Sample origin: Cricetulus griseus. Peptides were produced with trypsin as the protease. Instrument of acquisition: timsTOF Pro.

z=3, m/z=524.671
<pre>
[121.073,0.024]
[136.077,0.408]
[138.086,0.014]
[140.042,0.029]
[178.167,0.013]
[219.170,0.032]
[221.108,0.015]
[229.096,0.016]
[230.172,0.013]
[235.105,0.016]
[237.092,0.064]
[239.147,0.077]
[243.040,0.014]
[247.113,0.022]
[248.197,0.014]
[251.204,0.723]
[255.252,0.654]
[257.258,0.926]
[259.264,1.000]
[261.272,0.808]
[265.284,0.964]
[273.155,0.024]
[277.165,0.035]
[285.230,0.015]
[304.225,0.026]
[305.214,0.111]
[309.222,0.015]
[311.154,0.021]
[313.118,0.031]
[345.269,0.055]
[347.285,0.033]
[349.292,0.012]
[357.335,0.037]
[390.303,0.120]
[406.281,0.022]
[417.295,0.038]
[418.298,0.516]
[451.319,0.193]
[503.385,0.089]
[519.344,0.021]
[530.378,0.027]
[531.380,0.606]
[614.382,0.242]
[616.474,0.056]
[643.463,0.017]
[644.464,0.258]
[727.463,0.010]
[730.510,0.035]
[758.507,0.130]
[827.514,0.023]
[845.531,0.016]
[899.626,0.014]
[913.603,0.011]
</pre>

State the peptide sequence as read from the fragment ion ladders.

At charge 3+, a precursor m/z of 524.671 gives a neutral mass of 1570.991 Da.

The y series goes from the C-terminus, and its starting value is water plus a proton (19.018):
y1 451.319: +432.301 = K(+304.21)
y2 614.382: +163.063 = Y
y3 727.463: +113.081 = L/I
Remainder from the last y ion to MH+: 844.54 = a gap, left open

b-ion ladder, read starting at the N-terminus, from a single proton (1.007):
b1 418.298: +417.291 = L/I with the terminal +304.21
b2 531.380: +113.082 = L/I
b3 644.464: +113.084 = L/I
b4 758.507: +114.043 = N
b5 845.531: +87.024 = S
Delta (MH+ - H2O - last b): 708.46 = a gap, left open

The match is (+304.21)-LIINSLYK(+304.21) (calculated mass 1570.994 Da). The masses do not tell L from I, so that choice is not read from the ladders.

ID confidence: near certain
Fragment ions:
- 451.319: y1
- 614.382: y2
- 727.463: y3
- 418.298: b1
- 531.380: b2
- 644.464: b3
- 758.507: b4
- 845.531: b5
- 390.303: a1
- 503.385: a2
- 616.474: a3
- 730.510: a4
- 136.077: imm Y
- 305.214: whole tag